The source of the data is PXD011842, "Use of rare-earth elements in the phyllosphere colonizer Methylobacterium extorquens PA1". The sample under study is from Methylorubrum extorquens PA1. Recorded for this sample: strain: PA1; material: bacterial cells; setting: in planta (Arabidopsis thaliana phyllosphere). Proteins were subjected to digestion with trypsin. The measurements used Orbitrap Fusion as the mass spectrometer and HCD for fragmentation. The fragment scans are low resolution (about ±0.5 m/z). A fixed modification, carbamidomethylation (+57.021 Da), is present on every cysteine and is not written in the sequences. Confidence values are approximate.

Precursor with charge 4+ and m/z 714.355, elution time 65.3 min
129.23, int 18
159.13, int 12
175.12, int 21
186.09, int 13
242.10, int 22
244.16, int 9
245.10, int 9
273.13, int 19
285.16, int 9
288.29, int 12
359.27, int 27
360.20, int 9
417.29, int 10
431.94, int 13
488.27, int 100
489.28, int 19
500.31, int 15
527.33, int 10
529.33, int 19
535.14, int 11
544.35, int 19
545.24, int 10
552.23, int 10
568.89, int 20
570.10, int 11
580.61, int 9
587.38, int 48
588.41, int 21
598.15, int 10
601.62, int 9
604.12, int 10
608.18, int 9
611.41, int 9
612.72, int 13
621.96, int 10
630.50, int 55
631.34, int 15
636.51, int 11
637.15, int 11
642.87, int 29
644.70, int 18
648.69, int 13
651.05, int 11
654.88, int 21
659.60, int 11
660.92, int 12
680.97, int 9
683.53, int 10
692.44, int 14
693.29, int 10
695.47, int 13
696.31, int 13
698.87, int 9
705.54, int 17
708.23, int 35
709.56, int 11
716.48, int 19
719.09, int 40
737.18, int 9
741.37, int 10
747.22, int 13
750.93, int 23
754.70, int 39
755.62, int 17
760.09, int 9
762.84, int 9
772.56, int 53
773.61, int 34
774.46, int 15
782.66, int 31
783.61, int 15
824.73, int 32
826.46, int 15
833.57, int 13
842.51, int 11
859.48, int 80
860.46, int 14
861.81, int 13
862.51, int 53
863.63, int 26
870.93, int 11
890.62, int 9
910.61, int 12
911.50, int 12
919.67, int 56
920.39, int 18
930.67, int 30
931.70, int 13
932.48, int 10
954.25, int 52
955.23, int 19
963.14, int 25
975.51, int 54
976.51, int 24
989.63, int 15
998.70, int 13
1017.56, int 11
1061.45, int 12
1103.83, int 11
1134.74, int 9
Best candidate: RSGLDEGFIKGFEAGTGDSASGQVEALR [99%]
Modified residues: none
Matched intensity: 43%
Observed mass: 2853.391 Da
Stretches of unproven order: R1-S2, G3-D5, E6-F8, K10-E13, G17-D18, G22-Q23
Explained peaks:
488.27 y4
859.48 y8
919.67 b18 2+
975.51 b9
772.56 y7
587.38 y5
719.09 b13 2+
754.70 b14 2+
773.61 y7 M+1
782.66 b15 2+
930.67 y9
359.27 y3
963.14 b19 2+
976.51 b9 M+1
588.41 y5 M+1
175.12 y1
489.28 y4 M+1
529.33 b5
860.46 y8 M+1
998.70 b20 2+
833.57 b16 2+
431.94 b8 2+
931.70 y9 M+1
288.29 y2
1017.56 y10
842.51 y8-NH3
1134.74 b23 2+
360.20 y3 M+1
244.16 b2